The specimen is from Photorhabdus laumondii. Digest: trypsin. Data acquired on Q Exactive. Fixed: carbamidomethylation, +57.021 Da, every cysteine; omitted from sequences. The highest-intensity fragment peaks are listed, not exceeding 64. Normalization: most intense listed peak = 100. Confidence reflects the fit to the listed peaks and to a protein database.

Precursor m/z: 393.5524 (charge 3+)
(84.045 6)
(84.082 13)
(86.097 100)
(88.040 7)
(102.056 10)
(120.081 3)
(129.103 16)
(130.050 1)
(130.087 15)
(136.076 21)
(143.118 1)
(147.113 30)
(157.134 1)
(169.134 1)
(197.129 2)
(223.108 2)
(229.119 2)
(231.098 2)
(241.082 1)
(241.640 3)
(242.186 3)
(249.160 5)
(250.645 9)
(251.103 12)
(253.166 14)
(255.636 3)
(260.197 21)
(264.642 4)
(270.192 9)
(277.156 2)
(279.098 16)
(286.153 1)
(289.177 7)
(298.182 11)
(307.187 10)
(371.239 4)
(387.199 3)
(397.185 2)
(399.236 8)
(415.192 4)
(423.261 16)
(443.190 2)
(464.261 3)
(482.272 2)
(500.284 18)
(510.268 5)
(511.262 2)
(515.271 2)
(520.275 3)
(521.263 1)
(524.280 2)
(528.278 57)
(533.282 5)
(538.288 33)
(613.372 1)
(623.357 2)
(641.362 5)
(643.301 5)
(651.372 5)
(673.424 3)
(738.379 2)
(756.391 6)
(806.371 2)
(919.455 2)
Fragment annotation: 86.097 (imm. L/I), 528.278 (b4), 538.288 (y4), 147.113 (y1), 260.197 (y2), 136.076 (imm. Y), 500.284 (a4), 129.103 (y1-H2O), 423.261 (y3), 279.098 (int DY), 130.087 (y1-NH3), 253.166 (b2-NH3), 84.082 (imm. K-NH3), 251.103 (int DY-CO), 102.056 (imm. E), 270.192 (b2), 399.236 (b3), 88.040 (imm. D), 756.391 (b6), 84.045 (imm. E-H2O), 533.282 (y8^2), 249.160 (int YL-CO), 651.372 (y5), 641.362 (b5), 510.268 (b4-H2O), 415.192 (int REE), 264.642 (b4^2), 371.239 (a3), 520.275 (y4-H2O), 242.186 (y2-H2O), 255.636 (b4-H2O^2), 229.119 (int LD), 524.280 (y8-H2O^2), 623.357 (b5-H2O), 738.379 (b6-H2O), 277.156 (int YL), 397.185 (int REE-H2O), 919.455 (b7), 613.372 (a5), 521.263 (y4-NH3), 286.153 (int RE)
Best hit: LREELDYLK
Posterior probability: 99%
Intensity explained: 86% | Cleavages seen: 8 of 8 | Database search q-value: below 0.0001 | Protein match: Transcription elongation factor GreA (greA, A0A6L9JKE7) | Residues: 14-22 | Observed mass: 1177.635 Da